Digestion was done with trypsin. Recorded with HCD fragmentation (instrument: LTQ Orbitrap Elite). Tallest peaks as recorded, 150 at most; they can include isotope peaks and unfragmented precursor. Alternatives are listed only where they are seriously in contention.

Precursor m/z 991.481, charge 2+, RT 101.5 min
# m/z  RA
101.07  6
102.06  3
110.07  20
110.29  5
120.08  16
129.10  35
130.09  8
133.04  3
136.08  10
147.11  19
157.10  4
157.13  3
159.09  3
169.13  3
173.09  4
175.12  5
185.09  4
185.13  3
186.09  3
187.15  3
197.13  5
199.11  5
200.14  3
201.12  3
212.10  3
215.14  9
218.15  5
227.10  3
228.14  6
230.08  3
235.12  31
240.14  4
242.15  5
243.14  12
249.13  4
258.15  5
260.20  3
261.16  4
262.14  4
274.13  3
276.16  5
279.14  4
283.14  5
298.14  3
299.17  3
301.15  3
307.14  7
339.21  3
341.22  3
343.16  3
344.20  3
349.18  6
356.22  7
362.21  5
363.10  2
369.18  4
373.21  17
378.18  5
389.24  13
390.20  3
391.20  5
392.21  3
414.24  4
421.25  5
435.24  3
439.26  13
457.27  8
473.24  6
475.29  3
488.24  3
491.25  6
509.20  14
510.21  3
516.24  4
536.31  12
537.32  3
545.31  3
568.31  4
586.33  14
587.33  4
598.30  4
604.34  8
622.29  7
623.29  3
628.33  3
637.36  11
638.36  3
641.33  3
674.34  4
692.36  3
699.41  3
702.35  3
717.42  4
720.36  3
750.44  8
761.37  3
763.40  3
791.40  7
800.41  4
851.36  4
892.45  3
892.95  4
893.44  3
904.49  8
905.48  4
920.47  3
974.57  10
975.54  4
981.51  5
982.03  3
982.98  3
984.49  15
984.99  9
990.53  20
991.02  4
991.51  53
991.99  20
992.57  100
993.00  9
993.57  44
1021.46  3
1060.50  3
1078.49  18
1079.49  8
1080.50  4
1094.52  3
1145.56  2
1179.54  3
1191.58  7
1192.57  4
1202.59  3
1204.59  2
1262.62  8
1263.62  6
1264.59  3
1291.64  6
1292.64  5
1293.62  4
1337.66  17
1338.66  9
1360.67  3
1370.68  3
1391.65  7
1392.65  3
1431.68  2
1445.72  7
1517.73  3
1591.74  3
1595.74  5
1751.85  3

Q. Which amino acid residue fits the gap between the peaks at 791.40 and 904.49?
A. Observed 113.09, residue mass 113.08, matched to leucine or isoleucine (L/I).

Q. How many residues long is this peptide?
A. A total of 18 residues.

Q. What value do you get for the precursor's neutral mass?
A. 1980.947 Da, where the mass equals 2 times (m/z − 1.00728).

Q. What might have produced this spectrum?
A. KFDSLEALGGINDIC(+57.02)SDK - high, 99%

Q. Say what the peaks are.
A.
102.06: imm E
120.08: imm F
129.10: y1-H2O+
130.09: y1-NH3+
133.04: imm C(cam)
147.11: y1+
228.14: int(LGG)
242.15: int(ALG)
262.14: y2+
299.17: int(ALGG)
341.22: int(LGGI)
343.16: int(IND)
349.18: y3+
363.10: int(C(+57.02)SD)
391.20: b3+
392.21: b3+ M+1
509.20: y4+
510.21: y4+ M+1
622.29: y5+
623.29: y5+ M+1
702.35: b6-H2O+
720.36: b6+
763.40: a7+
791.40: b7+
851.36: y7+
904.49: b8+
905.48: b8+ M+1
982.98: precursor-NH3++
1021.46: y9+
1078.49: y10+
1079.49: y10+ M+1
1080.50: y10+ M+2
1191.58: y11+
1192.57: y11+ M+1
1262.62: y12+
1263.62: y12+ M+1
1360.67: b13+
1391.65: y13+
1392.65: y13+ M+1